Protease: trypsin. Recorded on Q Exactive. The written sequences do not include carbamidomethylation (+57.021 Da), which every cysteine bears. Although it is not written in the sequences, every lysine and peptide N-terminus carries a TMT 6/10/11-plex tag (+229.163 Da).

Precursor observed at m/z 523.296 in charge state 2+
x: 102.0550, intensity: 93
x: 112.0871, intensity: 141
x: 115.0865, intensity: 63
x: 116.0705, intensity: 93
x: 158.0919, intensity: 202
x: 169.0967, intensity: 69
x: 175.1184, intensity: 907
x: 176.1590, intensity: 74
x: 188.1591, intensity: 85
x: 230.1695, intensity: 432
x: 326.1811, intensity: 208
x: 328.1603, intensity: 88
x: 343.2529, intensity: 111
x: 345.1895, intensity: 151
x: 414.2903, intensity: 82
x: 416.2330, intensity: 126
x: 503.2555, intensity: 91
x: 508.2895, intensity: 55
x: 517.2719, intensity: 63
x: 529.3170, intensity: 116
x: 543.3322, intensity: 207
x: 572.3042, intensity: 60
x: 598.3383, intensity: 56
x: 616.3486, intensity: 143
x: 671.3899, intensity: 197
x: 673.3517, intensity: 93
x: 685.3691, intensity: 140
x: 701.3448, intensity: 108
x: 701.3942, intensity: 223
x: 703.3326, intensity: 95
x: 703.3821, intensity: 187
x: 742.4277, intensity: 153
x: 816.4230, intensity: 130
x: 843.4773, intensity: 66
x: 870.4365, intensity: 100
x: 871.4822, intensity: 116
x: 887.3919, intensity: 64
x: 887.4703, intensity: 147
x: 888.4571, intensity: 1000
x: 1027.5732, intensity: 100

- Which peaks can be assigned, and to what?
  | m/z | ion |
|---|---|
| 102.0550 | immonium E |
| 112.0871 | immonium R-NH3 |
| 158.0919 | y1-NH3 |
| 175.1184 | y1 |
| 230.1695 | whole tag |
| 343.2529 | b1 |
| 414.2903 | b2 |
| 503.2555 | y4 |
| 543.3322 | b3 |
| 671.3899 | b4 |
| 703.3326 | y6 |
| 742.4277 | b5 |

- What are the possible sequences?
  {"LAEQAER": "99%"}

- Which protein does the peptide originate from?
  14-3-3 domain-containing protein (NEMVEDRAFT_v1g104509, A7S4S2), residues 13 to 19.

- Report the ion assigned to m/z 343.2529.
  Peak at m/z 343.2529, assigned b1: the first residue (L), charge 1+.

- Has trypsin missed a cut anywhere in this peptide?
  No, none.